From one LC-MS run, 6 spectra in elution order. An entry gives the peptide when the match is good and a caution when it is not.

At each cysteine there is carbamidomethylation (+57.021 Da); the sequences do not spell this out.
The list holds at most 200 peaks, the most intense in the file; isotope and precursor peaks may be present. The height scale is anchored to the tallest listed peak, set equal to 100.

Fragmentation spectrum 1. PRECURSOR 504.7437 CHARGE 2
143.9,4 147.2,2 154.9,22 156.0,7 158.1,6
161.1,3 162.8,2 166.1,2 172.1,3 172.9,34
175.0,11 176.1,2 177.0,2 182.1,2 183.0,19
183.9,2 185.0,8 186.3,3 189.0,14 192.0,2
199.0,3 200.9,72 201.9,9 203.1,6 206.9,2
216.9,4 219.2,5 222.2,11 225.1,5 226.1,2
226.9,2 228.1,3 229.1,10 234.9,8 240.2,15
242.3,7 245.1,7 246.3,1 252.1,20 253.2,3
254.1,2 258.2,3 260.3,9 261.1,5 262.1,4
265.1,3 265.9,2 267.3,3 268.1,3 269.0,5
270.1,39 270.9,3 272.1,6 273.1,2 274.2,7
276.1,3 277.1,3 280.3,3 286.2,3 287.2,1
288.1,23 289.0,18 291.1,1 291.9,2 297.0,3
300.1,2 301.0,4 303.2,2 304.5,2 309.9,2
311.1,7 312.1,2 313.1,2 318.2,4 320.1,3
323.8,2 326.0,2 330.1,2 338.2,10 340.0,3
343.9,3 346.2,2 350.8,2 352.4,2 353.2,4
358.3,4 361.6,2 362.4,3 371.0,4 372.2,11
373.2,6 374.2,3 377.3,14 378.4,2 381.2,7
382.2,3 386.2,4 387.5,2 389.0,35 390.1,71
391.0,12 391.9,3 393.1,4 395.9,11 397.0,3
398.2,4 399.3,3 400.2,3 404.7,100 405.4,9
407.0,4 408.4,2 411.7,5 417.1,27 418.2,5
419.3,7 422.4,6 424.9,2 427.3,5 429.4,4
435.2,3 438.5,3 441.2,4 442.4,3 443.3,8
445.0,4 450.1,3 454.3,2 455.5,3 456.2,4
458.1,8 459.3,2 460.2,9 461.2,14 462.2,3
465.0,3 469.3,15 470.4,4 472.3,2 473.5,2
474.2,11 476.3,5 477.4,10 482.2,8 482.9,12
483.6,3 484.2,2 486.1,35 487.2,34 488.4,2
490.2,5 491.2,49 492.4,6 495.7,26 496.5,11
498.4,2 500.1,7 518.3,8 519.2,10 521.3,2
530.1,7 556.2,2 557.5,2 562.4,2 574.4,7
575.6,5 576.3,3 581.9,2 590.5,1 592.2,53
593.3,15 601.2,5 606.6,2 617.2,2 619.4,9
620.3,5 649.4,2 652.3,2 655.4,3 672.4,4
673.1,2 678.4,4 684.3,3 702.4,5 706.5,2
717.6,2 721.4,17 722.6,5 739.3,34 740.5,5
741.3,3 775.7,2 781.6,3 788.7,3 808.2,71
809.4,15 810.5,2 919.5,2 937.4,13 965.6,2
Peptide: AES(-18.01)FTTTNR (0.90)
Intensity explained: 46% | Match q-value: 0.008 | Order taken from the database: T7-N8
Peak identities: 175.0 [y1 +R]; 390.1 [y3 +TN]; 491.2 [y4 +T]; 592.2 [y5 +T]; 739.3 [y6 +F]; 808.2 [y7 +S(-18.01)]; 404.7 [y7^2+]; 937.4 [y8 +E]; 469.3 [y8^2+]; 200.9 [b2 +AE]; 270.1 [b3 +S(-18.01)]; 417.1 [b4 +F]; 518.3 [b5 +T]; 474.2 [y4-NH3]; 183.0 [b2-H2O]; 252.1 [b3-H2O]; 500.1 [b5-H2O]; 601.2 [b6-H2O]; 172.9 [a2]; 495.7 [parent-H2O^2+]; 391.0 [y3 iso1]; 418.2 [b4 iso1]; 492.4 [y4 iso1]; 593.3 [y5 iso1]; 740.5 [y6 iso1]; 809.4 [y7 iso1]

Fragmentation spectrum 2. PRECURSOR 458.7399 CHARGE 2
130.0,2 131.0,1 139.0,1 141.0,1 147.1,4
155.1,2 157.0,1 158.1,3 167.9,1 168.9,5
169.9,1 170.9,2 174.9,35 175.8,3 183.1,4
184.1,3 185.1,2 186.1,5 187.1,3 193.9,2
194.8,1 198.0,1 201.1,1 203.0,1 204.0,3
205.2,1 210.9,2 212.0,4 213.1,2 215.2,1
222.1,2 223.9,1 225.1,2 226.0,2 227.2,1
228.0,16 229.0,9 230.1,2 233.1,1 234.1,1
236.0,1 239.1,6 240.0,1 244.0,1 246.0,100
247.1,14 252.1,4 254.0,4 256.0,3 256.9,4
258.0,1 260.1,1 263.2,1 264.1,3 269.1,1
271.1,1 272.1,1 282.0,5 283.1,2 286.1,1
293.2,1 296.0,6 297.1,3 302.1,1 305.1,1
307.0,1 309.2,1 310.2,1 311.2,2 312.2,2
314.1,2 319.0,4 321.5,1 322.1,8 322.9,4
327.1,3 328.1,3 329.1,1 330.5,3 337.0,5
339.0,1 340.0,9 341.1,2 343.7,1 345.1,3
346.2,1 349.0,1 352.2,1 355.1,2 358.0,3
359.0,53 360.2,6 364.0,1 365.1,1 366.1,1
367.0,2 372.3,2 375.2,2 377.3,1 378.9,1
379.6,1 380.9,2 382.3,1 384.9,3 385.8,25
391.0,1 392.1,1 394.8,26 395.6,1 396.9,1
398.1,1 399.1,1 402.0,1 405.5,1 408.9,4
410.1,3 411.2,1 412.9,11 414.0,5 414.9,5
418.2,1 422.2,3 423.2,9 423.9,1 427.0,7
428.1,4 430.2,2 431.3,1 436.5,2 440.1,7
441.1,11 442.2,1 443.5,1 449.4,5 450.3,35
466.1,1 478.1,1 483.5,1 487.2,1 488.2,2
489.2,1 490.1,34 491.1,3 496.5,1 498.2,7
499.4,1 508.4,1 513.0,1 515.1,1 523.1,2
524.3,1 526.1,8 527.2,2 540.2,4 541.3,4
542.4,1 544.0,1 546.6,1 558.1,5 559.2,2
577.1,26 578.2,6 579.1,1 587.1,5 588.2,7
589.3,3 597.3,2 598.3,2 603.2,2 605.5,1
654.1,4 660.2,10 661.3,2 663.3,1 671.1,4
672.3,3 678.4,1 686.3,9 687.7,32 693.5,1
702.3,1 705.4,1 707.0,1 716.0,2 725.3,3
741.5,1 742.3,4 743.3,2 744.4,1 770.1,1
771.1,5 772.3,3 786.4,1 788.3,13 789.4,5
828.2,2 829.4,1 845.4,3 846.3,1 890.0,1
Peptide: AGQT(-18.01)SMIAR (0.85)
Intensity explained: 43% | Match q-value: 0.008 | Order taken from the database: none
Peak identities: 174.9 [y1 +R]; 246.0 [y2 +A]; 359.0 [y3 +I]; 490.1 [y4 +M]; 577.1 [y5 +S]; 660.2 [y6 +T(-18.01)]; 788.3 [y7 +Q]; 394.8 [y7^2+]; 423.2 [y8^2+ +G]; 256.9 [b3 +AGQ]; 340.0 [b4 +T(-18.01)]; 427.0 [b5 +S]; 558.1 [b6 +M]; 671.1 [b7 +I]; 742.3 [b8 +A]; 228.0 [y2-H2O]; 360.2 [y3 iso1]; 491.1 [y4 iso1]; 578.2 [y5 iso1]; 661.3 [y6 iso1]; 743.3 [b8 iso1]; 789.4 [y7 iso1]

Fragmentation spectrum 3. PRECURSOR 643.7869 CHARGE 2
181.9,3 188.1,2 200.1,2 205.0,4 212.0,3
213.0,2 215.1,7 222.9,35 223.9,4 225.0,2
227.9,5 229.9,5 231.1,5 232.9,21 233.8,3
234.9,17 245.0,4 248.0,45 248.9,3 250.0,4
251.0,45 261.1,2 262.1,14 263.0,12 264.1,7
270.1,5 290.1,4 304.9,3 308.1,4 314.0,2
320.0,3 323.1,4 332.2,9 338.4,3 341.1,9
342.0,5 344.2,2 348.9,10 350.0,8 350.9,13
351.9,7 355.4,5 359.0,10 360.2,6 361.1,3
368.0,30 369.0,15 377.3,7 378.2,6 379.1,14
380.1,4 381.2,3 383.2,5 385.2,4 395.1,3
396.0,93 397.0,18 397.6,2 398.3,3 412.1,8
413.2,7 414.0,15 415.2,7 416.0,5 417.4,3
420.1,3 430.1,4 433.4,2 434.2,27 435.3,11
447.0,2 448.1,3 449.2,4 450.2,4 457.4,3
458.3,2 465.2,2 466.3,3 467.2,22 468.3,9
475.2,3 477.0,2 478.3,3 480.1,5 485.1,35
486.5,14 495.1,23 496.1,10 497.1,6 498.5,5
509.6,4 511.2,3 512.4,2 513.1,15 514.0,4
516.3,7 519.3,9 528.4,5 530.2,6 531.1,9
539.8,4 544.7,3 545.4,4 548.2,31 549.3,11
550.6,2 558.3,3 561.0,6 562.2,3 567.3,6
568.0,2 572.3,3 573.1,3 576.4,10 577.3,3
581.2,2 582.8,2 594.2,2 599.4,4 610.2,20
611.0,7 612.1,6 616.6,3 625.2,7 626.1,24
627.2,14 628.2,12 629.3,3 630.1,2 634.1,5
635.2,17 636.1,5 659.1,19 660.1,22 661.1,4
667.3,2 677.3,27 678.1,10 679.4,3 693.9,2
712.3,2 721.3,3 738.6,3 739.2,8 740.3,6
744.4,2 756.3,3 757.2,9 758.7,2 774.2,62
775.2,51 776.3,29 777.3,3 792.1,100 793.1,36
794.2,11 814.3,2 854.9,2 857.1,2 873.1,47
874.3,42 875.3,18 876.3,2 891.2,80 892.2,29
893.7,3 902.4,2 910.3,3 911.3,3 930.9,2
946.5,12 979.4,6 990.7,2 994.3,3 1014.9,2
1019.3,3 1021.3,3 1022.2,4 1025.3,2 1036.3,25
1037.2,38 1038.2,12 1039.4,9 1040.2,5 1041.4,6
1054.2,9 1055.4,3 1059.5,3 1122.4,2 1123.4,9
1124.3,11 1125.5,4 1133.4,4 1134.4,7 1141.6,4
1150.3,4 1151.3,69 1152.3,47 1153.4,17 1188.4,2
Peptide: YSYVD(-18.01)ENGETK (0.60); or YS(-18.01)YVDENGETK (0.15); or YSYVDE(-18.01)NGETK (0.10)
Peak identities (first sequence): 248.0 [y2 +TK]; 434.2 [y4 +GE]; 548.2 [y5 +N]; 677.3 [y6 +E]; 774.2 [y7 +D(-18.01)]; 873.1 [y8 +V]; 1036.3 [y9 +Y]; 1123.4 [y10 +S]; 251.0 [b2 +YS]; 414.0 [b3 +Y]; 513.1 [b4 +V]; 610.2 [b5 +D(-18.01)]; 739.2 [b6 +E]; 910.3 [b8 +NG]; 359.0 [y3-H2O]; 531.1 [y5-NH3]; 659.1 [y6-H2O]; 660.1 [y6-NH3]; 757.2 [y7-NH3]; 232.9 [b2-H2O]; 396.0 [b3-H2O]; 495.1 [b4-H2O]; 1021.3 [b9-H2O]; 222.9 [a2]; 485.1 [a4]; 397.0 [b3-H2O iso1]; 496.1 [b4-H2O iso1]; 514.0 [b4 iso1]; 549.3 [y5 iso1]; 611.0 [b5 iso1]; 661.1 [y6-NH3 iso1]; 678.1 [y6 iso1]

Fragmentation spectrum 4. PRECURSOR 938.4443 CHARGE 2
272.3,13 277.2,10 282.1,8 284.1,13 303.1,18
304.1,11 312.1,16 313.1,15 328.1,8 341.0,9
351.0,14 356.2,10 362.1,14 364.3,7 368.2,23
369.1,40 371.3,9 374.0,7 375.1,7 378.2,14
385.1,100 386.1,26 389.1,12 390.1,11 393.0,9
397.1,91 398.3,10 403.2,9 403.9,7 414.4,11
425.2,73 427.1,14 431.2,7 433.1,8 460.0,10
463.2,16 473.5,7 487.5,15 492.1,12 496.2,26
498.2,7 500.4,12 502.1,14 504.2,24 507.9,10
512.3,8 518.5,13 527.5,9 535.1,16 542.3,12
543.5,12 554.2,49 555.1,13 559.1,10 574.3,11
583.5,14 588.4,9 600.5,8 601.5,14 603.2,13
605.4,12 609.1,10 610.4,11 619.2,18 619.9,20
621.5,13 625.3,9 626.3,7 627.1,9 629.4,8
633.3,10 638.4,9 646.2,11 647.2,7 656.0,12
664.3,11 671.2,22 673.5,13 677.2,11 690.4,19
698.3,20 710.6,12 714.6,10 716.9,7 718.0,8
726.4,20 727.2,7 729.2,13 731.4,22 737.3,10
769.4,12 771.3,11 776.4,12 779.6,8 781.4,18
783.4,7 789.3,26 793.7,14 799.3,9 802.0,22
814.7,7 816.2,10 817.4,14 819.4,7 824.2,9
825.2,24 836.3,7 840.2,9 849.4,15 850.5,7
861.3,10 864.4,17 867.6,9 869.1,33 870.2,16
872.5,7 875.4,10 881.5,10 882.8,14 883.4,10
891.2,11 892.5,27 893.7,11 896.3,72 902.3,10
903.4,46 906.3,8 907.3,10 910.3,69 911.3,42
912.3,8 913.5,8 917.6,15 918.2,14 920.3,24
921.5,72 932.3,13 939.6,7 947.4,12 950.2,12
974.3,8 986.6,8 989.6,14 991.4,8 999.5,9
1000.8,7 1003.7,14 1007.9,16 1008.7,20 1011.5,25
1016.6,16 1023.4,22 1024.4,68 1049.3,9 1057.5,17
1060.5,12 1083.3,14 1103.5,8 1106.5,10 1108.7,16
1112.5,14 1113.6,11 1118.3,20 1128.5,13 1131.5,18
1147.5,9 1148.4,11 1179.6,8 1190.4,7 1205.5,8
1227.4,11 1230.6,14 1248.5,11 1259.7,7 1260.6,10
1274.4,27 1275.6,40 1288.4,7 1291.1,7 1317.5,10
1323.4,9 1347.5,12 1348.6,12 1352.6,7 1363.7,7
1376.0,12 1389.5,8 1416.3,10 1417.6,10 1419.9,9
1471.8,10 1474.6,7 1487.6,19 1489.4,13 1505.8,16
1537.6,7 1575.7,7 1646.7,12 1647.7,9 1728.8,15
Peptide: M(+15.99)IQEQT(-18.01)MLNVADNSGAR (0.35)
Peak identities: 303.1 [y3 +GAR]; 504.2 [y5 +NS]; 619.2 [y6 +D]; 690.4 [y7 +A]; 789.3 [y8 +V]; 903.4 [y9 +N]; 1016.6 [y10 +L]; 1147.5 [y11 +M]; 1230.6 [y12 +T(-18.01)]; 1487.6 [y14 +EQ]; 1728.8 [y16 +IQ]; 389.1 [b3 +M(+15.99)IQ]; 646.2 [b5 +EQ]; 729.2 [b6 +T(-18.01)]

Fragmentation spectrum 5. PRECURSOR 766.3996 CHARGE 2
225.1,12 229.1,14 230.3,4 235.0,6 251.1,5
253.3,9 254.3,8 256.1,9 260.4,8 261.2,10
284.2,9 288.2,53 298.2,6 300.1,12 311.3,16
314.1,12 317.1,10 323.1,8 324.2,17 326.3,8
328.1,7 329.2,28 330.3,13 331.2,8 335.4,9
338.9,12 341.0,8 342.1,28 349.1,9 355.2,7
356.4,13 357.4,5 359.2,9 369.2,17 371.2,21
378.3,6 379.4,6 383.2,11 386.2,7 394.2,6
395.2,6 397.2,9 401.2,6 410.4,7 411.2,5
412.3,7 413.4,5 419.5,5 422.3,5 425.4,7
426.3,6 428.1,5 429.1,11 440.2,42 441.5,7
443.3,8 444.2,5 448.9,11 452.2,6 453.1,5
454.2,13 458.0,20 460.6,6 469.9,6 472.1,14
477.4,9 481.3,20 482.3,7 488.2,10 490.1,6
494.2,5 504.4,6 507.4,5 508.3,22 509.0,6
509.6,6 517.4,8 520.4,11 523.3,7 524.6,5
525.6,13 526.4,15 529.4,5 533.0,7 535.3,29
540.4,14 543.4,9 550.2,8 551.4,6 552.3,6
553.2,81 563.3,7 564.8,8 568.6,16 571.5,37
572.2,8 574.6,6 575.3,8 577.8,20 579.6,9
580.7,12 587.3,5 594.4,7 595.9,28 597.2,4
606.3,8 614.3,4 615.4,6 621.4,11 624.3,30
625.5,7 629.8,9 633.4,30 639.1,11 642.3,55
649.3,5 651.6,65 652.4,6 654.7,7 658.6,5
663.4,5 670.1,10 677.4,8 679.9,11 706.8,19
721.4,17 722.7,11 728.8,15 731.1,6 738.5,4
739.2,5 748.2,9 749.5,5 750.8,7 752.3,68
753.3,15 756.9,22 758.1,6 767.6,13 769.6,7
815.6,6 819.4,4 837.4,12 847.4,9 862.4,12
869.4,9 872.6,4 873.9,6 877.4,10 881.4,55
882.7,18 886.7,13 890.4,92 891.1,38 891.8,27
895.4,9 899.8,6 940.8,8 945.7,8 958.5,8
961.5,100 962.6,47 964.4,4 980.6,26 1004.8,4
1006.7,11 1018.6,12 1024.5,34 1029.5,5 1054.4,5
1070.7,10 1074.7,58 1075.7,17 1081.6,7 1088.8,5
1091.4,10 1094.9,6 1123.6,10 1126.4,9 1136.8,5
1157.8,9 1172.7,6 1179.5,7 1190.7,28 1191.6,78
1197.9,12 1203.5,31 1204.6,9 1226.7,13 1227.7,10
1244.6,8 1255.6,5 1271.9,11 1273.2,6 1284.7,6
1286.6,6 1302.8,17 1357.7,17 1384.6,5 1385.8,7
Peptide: GATVELAD(-18.01)GVEGYLR (0.90)
Intensity explained: 32% | Order taken from the database: G1-T3, G9-V10
Peak identities: 288.2 [y2 +LR]; 508.3 [y4 +GY]; 890.4 [y8]; 961.5 [y9 +A]; 1074.7 [y10 +L]; 1203.5 [y11 +E]; 1302.8 [y12 +V]; 329.2 [b4]; 571.5 [b6 +EL]; 642.3 [b7 +A]; 739.2 [b8 +D(-18.01)]; 895.4 [b10 +GV]; 1024.5 [b11 +E]; 1081.6 [b12 +G]; 1244.6 [b13 +Y]; 1357.7 [b14 +L]; 1284.7 [y12-H2O]; 311.3 [b4-H2O]; 440.2 [b5-H2O]; 553.2 [b6-H2O]; 624.3 [b7-H2O]; 721.4 [b8-H2O]; 877.4 [b10-H2O]; 1226.7 [b13-H2O]; 962.6 [y9 iso1]; 1075.7 [y10 iso1]; 1204.6 [y11 iso1]; 1227.7 [b13-H2O iso1]

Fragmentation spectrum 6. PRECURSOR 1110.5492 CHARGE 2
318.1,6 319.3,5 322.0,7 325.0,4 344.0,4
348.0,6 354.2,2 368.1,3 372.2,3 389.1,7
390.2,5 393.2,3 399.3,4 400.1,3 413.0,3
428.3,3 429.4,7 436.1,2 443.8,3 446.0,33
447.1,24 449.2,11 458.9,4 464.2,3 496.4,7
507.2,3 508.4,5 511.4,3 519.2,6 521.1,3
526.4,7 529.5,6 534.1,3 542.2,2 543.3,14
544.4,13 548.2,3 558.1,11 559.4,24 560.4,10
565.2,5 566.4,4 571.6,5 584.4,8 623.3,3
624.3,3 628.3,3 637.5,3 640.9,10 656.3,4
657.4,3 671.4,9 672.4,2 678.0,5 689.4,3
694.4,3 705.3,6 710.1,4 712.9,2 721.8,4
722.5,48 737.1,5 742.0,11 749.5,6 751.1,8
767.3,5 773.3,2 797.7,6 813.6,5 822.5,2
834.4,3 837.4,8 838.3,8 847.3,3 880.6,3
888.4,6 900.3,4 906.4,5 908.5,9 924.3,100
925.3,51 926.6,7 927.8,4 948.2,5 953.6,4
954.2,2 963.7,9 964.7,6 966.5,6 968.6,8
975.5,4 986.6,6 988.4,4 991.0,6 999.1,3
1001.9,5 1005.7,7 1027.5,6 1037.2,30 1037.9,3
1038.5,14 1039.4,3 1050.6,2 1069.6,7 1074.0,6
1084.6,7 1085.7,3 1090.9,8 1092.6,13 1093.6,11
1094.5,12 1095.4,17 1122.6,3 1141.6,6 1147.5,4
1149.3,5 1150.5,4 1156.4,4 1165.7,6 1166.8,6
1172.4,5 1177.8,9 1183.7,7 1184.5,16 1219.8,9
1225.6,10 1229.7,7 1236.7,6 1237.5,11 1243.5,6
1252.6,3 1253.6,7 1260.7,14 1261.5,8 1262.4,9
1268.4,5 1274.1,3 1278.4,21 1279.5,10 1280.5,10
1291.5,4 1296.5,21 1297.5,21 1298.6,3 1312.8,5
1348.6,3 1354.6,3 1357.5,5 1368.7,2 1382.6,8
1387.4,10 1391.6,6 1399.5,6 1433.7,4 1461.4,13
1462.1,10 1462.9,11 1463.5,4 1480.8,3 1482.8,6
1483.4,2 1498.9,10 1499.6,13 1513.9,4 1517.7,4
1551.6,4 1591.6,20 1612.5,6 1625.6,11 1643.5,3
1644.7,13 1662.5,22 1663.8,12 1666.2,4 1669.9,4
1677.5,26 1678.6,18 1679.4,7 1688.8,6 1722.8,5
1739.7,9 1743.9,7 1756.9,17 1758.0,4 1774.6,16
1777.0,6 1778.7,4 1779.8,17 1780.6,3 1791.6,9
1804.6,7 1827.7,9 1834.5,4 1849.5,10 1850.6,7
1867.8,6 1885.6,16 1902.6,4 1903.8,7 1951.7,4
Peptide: unknown

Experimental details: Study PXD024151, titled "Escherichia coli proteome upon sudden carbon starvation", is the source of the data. Sample origin: Escherichia coli. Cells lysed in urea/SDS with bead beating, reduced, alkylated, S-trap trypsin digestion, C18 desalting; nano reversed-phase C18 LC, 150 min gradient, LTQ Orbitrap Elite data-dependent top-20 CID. Sample conditions: material: cells. Digestion protease: trypsin. Instrument: LTQ Orbitrap Elite (fragmentation by CID). Fragments were measured at unit resolution, so match them within 0.5 m/z.